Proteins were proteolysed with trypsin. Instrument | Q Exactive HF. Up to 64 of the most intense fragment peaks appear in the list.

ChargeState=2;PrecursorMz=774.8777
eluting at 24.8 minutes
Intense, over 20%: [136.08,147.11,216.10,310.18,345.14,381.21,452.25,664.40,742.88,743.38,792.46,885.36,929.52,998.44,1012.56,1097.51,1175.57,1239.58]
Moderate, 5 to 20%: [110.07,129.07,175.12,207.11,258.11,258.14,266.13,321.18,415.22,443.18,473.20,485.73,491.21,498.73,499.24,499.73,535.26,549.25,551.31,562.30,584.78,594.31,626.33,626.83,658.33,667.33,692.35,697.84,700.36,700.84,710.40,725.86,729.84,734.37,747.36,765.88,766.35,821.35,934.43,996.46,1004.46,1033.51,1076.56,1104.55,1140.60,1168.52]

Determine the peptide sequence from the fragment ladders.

A precursor at m/z 774.8777 with charge 2+ means a neutral mass of 1547.741 Da.

The y ladder begins at 19.018 (water plus a proton) and is read from the C-terminus:
y1 147.11: +128.09 = K
y2 310.18: +163.07 = Y
y3 381.21: +71.03 = A
y4 452.25: +71.04 = A
y5 551.31: +99.06 = V
y6 664.40: +113.09 = L/I
y7 792.46: +128.06 = Q
y8 929.52: +137.06 = H
y9 1076.56: +147.04 = M(+15.99)
The last y ion falls 472.19 short of MH+, which corresponds to unidentified residues

b series, N-terminal residue first, counted from a proton (1.007):
b2 216.10: +215.09 = a gap consistent with N + T, or Q + S
b3 345.14: +129.04 = E
b4 473.20: +128.06 = Q
b? 885.36: +412.16 = unidentified residues
b? 998.44: +113.08 = L/I
b? 1097.51: +99.07 = V
b? 1239.58: +142.07 = a gap consistent with A + A
Delta mass, final b ion to full peptide (MH+ minus water): 291.16 = a gap consistent with K + Y

What the steps support is <gap 215.09>EQM[Oxidation]HQLVAAYK; they leave the rest open. L = Leu or Ile.

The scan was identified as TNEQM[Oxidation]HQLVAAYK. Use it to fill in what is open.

TN weighs 215.091, for the gap of 215.09.
The peptide's calculated mass is 1547.740 Da.

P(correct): 99%
Annotated peaks:
imm(H) 110.07
imm(Y) 136.08
y_1 147.11
b_2 216.10
int. EQ 258.11
int. HQ 266.13
y_2 310.18
b_3 345.14
y_3 381.21
b_7(2+) 443.18
y_4 452.25
b_4 473.20
b_8-17(2+) 491.21
b_8(2+) 499.73
b_9(2+) 549.25
y_5 551.31
b_10(2+) 584.78
y_10-17(2+) 594.31
y_11-18(2+) 658.33
y_6 664.40
y_11(2+) 667.33
parent-64(2+) 742.88
parent-64(2+) iso1 743.38
parent-18(2+) 765.88
parent-17(2+) 766.35
y_7 792.46
b_7-64 821.35
b_7 885.36
y_8 929.52
b_8-64 934.43
b_8 998.44
y_9-64 1012.56
b_9-64 1033.51
y_9 1076.56
b_9 1097.51
b_10-64 1104.55
b_10 1168.52
b_11-64 1175.57
b_11 1239.58